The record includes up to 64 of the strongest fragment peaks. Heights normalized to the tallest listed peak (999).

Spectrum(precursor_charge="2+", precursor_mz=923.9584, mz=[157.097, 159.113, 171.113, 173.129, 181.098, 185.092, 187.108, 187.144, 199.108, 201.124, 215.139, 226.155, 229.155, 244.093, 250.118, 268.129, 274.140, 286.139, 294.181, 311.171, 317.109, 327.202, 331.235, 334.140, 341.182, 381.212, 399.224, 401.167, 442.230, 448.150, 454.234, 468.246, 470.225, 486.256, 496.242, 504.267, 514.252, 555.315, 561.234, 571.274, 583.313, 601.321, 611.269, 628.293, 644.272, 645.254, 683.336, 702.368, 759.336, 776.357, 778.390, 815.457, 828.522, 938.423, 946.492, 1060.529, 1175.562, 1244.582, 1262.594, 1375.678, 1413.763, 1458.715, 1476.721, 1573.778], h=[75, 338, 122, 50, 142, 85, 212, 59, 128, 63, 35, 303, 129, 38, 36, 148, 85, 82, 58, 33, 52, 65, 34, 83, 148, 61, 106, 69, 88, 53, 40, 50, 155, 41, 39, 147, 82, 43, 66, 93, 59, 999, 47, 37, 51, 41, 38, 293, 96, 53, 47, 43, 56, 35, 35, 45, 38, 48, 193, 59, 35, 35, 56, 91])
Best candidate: SVSPTLSDNMLTPKDEL (prob. 99%)
Formula: C78H131N19O30S
Precursor error: -0.4 ppm
Bonds covered: 12 of 16
From protein: Complex I-B14.7 (nduf-11, Q17512)
Protein positions: 130-146
What each peak is: 157.097 -> int(SP-CO), 159.113 -> a2+, 171.113 -> int(PT-CO), 173.129 -> int(LS-CO), 181.098 -> int(PT-H2O), 185.092 -> int(SP), 187.108 -> b2+, 187.144 -> int(TL-CO), 199.108 -> int(PT), 201.124 -> int(LS), 215.139 -> int(TL), 226.155 -> int(PK), 268.129 -> int(SPT-H2O), 274.140 -> b3+, 286.139 -> int(SPT), 317.109 -> int(SDN), 327.202 -> int(TPK), 341.182 -> int(PKD), 399.224 -> int(SPTL), 442.230 -> int(TPKD), 448.150 -> int(SDNM), 454.234 -> b5-H2O+, 470.225 -> int(PKDE), 486.256 -> y4-H2O+, 504.267 -> y4+, 514.252 -> int(PTLSD), 583.313 -> y5-H2O+, 601.321 -> y5+, 628.293 -> int(PTLSDN), 702.368 -> y6+, 778.390 -> y14-H2O++, 815.457 -> y7+, 946.492 -> y8+, 1060.529 -> y9+, 1175.562 -> y10+, 1244.582 -> y11-H2O+, 1262.594 -> y11+, 1375.678 -> y12+, 1458.715 -> y13-H2O+, 1476.721 -> y13+, 1573.778 -> y14+

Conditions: Source organism: Caenorhabditis elegans. Recorded for this sample: strain: syp-4::ha(ie29); gfp::cosa-1(meIs8); genotype: HA-tagged SYP-4, GFP-tagged COSA-1; material: meiotic nuclei from germline; time: young adult (48 hours after L1); medium: peptone-enriched nematode growth medium with E. coli OP50; treatment: bait: anti-HA antibody (SYP-4::HA); extract: anti-HA immunoprecipitation, in-gel digestion. Enzyme used for proteolysis: chymotrypsin.